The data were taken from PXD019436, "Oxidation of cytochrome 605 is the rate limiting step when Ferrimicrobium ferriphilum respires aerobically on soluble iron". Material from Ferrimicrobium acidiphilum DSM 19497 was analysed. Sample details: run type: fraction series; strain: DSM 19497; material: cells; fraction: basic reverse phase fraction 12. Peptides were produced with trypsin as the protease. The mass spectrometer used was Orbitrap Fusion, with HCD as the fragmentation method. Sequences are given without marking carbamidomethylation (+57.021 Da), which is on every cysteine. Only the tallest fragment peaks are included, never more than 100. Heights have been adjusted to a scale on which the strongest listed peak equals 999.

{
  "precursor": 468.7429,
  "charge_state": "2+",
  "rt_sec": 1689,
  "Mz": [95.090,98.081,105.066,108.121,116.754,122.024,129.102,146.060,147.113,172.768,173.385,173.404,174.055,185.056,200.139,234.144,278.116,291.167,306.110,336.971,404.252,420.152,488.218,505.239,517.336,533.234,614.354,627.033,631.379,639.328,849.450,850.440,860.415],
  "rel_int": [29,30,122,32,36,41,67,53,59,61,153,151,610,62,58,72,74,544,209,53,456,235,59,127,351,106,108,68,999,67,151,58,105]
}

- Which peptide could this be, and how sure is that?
  SW(+31.99)NILGSK - 0.90

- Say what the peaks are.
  {"y6": 631.379, "y3": 291.167, "y4": 404.252, "y5": 517.336, "b3": 420.152, "b2": 306.110, "y7": 849.450, "a4": 505.239, "y6-NH3": 614.354, "b4": 533.234, "a2": 278.116, "y2": 234.144, "y1-H2O": 129.102, "y1": 147.113}